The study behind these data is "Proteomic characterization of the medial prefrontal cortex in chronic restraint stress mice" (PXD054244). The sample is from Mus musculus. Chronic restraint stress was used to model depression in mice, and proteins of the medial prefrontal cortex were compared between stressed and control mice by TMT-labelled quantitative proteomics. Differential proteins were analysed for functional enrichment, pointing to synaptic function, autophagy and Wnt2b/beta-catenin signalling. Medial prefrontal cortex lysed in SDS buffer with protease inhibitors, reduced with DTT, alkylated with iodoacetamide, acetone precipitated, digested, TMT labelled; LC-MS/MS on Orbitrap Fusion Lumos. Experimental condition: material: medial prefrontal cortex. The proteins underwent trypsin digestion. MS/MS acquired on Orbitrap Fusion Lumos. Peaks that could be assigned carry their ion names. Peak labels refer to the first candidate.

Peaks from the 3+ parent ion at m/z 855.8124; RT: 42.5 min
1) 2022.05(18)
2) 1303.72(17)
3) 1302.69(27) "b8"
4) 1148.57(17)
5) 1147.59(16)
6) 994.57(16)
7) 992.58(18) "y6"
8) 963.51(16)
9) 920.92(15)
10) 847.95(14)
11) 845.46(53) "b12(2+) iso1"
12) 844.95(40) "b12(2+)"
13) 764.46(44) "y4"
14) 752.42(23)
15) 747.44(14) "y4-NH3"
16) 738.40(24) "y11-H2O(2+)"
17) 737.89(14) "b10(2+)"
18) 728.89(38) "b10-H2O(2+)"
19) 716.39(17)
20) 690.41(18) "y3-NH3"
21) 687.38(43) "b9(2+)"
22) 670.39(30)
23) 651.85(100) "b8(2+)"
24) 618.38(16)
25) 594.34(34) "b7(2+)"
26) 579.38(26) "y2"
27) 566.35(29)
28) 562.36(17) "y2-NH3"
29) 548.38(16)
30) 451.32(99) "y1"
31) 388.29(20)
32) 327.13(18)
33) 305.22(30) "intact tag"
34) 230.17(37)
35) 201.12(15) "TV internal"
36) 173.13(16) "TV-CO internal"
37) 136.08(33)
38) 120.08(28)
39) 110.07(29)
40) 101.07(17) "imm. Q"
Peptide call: [+304.2071]-RLQQELDDATVDLGQQK[+304.2071]
Probability correct: 0.99
Other possibilities: nothing close
Mods: a TMTpro tag on the N-terminus and a TMTpro tag on K17 | Molecular formula: C97[13C]14H187N27[15N]4O37 | Theoretical neutral mass: 2564.4055 Da | Matched intensity: 62% | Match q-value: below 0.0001 | Protein's organism: Mus musculus | Measured neutral mass: 2564.415 Da